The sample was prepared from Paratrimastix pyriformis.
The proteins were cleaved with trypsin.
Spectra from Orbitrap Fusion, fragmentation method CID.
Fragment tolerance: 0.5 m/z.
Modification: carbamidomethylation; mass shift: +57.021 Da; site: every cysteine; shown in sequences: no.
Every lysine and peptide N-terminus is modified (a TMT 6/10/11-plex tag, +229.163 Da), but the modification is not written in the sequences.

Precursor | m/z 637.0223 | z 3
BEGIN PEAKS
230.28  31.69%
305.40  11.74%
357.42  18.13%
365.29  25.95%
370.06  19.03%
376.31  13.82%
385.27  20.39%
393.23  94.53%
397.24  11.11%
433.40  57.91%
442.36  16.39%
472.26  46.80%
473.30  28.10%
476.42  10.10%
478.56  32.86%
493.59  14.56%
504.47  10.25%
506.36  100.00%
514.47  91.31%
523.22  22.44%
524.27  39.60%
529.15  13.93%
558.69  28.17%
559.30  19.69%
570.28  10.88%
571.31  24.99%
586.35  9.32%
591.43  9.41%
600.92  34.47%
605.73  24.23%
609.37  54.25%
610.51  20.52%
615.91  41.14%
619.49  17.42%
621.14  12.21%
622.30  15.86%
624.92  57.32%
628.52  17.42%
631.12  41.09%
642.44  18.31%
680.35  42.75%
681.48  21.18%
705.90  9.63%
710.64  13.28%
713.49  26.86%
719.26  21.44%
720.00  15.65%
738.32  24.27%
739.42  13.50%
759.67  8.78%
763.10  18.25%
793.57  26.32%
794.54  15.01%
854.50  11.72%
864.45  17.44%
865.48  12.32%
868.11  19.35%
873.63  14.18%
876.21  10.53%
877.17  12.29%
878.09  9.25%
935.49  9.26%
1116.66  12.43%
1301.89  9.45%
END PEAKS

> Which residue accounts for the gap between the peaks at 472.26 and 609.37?
Taking the difference yields 137.11, in agreement with histidine (H), residue mass 137.06.

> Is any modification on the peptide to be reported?
Modifications to report: none.

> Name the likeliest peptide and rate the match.
DLLAACTAALAHSPLR, 99%

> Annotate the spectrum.
305.40 = y5^2 | 385.27 = y3 | 397.24 = y7^2 | 472.26 = y4 | 514.47 = b8-18^2 | 523.22 = b8^2 | 559.30 = b9^2 | 571.31 = b3 | 609.37 = y5 | 610.51 = y5 isotope | 631.12 = p-18^3 | 642.44 = b4 | 680.35 = y6 | 681.48 = y6 isotope | 713.49 = b5 | 719.26 = b12^2 | 763.10 = b13^2 | 793.57 = y7 | 794.54 = y7 isotope | 864.45 = y8 | 865.48 = y8 isotope | 868.11 = b15^2 | 935.49 = y9 | 1116.66 = b9

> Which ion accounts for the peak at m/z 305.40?
The peak at m/z 305.40 is assigned to y5^2, which represents the last 5 residues (HSPLR), charge 2+.

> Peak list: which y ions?
y3, y4, y5, y6, y7, y8 and y9.

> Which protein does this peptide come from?
Uncharacterized protein (PAPYR_8693, A0ABQ8UH72), residues 173 to 188.